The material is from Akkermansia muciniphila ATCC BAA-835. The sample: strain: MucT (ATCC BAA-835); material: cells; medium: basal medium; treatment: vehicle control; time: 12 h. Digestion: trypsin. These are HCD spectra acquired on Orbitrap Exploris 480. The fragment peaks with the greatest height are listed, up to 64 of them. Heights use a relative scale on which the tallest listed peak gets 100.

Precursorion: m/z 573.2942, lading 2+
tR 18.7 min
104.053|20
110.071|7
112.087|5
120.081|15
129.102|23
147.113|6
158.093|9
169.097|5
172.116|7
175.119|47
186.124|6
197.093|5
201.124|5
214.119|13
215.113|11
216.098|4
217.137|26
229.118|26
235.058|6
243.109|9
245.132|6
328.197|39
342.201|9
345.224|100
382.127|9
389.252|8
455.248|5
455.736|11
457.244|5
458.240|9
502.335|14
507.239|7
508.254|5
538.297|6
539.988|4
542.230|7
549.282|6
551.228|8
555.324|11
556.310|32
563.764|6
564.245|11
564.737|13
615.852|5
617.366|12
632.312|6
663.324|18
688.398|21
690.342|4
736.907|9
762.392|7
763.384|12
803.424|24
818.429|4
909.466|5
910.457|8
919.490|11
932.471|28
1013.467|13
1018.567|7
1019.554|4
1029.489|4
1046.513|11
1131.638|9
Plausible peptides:
1. VNEDADITIR [0.99]
Formula: C47H80N14O19 | Precursor mass error: +1.2 ppm | Cleavages seen: 8 of 9 | Protein match: Hemolysin A (Amuc_1825, B2UN32) | Location: 45-54 | Protein's organism: Akkermansia muciniphila | Order taken from the database: T8-I9
Fragment matches:
  175.12 y1
  932.47 y8
  803.42 y7
  688.40 y6
  502.34 y4
  214.12 b2
  617.37 y5
  1046.51 y9
  158.09 y1-NH3
  389.25 y3
  186.12 a2
  112.09 immonium R-NH3
  197.09 b2-NH3
  1029.49 y9-NH3
Likely co-fragmented peptide: MCFVNKMDR (2+, m/z 572.26): b2 235.06, b3 382.13, y4 549.28, y5 663.32, y6 762.39, y7 909.47